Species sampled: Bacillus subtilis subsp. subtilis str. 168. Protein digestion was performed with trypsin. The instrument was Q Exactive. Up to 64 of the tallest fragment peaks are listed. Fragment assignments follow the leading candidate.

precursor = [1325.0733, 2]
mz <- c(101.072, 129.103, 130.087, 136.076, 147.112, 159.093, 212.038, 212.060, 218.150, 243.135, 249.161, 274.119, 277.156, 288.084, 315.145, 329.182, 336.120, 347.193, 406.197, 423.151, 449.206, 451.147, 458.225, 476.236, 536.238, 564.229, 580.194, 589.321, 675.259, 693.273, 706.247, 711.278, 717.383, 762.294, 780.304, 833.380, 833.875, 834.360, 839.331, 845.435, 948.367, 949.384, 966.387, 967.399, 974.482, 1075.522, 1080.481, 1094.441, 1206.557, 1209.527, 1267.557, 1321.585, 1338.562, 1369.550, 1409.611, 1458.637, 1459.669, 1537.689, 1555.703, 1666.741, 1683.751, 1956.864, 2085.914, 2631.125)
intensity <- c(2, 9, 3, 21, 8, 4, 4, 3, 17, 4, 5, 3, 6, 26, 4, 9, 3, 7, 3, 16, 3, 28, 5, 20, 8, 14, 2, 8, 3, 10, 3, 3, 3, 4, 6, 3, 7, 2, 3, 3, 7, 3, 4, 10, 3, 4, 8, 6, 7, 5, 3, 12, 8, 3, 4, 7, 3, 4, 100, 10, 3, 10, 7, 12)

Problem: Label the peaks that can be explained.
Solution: 1555.70 y13, 451.15 b4, 288.08 b3, 136.08 immonium Y, 476.24 y4, 218.15 y2, 423.15 a4, 564.23 b5, 1321.59 y11, 1666.74 y14-NH3, 693.27 b6, 1956.86 y16, 329.18 y3-H2O, 129.10 y1-H2O, 147.11 y1, 536.24 a5, 589.32 y5, 347.19 y3, 2085.91 y17, 1458.64 y12, 948.37 b8-H2O, 833.88 y14-NH3^2, 1206.56 y10, 780.30 b7, 1094.44 b9, 277.16 int(YI), 458.23 y4-H2O, 249.16 int(YI-CO), 243.14 int(IE), 762.29 b7-H2O, 159.09 immonium W, 1075.52 y9, 315.15 int(WQ), 966.39 b8, 1537.69 y13-H2O, 1267.56 y21^2, 675.26 b6-H2O, 717.38 y6, 336.12 int(GDY), 833.38 y14-H2O^2, 845.44 y7, 406.20 int(YIE), 274.12 int(SW), 1683.75 y14, 974.48 y8, 130.09 y1-NH3, 711.28 int(PHDMTE), 101.07 immonium Q

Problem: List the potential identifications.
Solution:
  DGDYIESWQPHDMTEQQIEEAK, near certain, 99%